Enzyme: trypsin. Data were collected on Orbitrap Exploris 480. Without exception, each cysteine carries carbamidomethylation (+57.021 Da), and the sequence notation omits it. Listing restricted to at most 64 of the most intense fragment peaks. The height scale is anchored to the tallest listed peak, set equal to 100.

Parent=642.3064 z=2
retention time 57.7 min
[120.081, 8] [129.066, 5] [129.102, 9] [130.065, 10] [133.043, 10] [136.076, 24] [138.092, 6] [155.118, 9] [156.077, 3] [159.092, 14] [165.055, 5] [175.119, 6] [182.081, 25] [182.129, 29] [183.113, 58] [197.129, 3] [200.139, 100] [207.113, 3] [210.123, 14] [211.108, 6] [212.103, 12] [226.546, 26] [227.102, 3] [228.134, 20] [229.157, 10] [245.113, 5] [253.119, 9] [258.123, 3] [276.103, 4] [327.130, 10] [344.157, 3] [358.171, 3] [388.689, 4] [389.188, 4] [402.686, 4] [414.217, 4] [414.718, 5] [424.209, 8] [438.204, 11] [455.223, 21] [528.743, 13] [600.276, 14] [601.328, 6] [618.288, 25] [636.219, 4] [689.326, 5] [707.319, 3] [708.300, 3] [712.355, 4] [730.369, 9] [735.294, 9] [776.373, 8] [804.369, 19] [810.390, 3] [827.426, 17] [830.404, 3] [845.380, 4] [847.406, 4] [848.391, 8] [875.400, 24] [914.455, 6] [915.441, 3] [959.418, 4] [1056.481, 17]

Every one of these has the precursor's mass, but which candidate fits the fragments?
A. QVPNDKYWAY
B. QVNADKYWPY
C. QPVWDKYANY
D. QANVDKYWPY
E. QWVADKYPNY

Option A.

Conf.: high
Peak identities: Imm-Y 136.076; Imm-W 159.092; y(1) 182.081; a(2) 200.139; b(2)-H2O 210.123; b(2)-NH3 211.108; b(2) 228.134; y(2) 253.119; internal PND 327.130; internal NDK 358.171; internal PNDK 455.223; y(8)++ 528.743; internal PNDKY 618.288; internal PNDKYW 804.369; y(6) 845.380; y(7) 959.418; y(8) 1056.481